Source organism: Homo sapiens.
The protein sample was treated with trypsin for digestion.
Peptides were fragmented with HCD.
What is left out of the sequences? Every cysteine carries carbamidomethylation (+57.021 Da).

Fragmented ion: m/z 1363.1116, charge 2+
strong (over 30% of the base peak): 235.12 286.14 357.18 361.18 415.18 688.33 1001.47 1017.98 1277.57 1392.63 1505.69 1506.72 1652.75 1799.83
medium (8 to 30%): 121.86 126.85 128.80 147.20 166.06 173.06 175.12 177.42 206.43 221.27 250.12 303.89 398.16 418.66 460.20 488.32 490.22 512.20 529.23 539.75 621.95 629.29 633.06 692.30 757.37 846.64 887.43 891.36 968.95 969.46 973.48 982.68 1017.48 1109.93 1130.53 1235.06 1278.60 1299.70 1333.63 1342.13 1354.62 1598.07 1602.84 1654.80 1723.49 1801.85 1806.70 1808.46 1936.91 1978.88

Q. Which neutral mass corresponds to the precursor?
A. 2724.209 Da = 2 × (m/z − 1.00728).

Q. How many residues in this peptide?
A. Residues: 22.

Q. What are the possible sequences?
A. (+43.01)-EIENYPHFFLDFENAQPTEGER 0.99

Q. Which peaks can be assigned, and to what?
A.
173.06: b1+
175.12: y1+
235.12: internal-PH
286.14: b2+
357.18: internal-IEN
361.18: y3+
415.18: b3+
490.22: y4+
512.20: b4-NH3+
529.23: b4+
688.33: y6+
692.30: b5+
757.37: internal-PHFFLD
887.43: y8+
968.95: y16++
969.46: y16++ isotope
1001.47: y9+
1017.48: y17++
1017.98: y17++ isotope
1130.53: y10+
1277.57: y11+
1333.63: b10+
1354.62: precursor-NH3++
1392.63: y12+
1505.69: y13+
1652.75: y14+
1799.83: y15+
1936.91: y16+

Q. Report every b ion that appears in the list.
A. b1, b2, b3, b4, b5 and b10.

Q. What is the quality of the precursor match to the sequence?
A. That is an error of -0.2 ppm, since the calculated m/z is 1363.1119.

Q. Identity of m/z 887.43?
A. What appears at m/z 887.43 is y8+, namely the last 8 residues (AQPTEGER), charge 1+.